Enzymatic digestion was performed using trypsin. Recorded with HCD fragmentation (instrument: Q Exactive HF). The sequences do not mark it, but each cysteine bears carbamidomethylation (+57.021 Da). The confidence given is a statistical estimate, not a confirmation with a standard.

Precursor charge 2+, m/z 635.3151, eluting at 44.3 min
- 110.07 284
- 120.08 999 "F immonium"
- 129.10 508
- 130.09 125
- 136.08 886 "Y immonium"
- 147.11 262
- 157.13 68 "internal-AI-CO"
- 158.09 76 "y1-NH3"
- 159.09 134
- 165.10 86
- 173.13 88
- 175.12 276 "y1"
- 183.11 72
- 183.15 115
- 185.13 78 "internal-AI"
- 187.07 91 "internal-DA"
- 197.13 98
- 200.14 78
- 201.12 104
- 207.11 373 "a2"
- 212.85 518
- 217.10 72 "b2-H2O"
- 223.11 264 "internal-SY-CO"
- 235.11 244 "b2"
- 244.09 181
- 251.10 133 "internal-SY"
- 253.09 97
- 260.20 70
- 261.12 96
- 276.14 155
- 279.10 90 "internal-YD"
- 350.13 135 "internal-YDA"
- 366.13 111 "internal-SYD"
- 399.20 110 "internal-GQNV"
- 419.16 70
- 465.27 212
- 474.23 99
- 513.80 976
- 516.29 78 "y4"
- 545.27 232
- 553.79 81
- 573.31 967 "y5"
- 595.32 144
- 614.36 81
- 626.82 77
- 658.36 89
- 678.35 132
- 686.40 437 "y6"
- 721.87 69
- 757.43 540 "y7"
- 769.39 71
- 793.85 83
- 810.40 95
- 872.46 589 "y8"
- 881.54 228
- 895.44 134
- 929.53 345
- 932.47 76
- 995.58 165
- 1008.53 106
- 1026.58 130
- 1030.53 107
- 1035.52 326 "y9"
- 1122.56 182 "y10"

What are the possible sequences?
FSYDAIGQNVR (near certain)

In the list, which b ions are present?
b2.

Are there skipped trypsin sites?
No site was missed.

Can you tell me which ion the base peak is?
The ion F immonium gives the peak at m/z 120.08; it corresponds to the immonium ion of phenylalanine.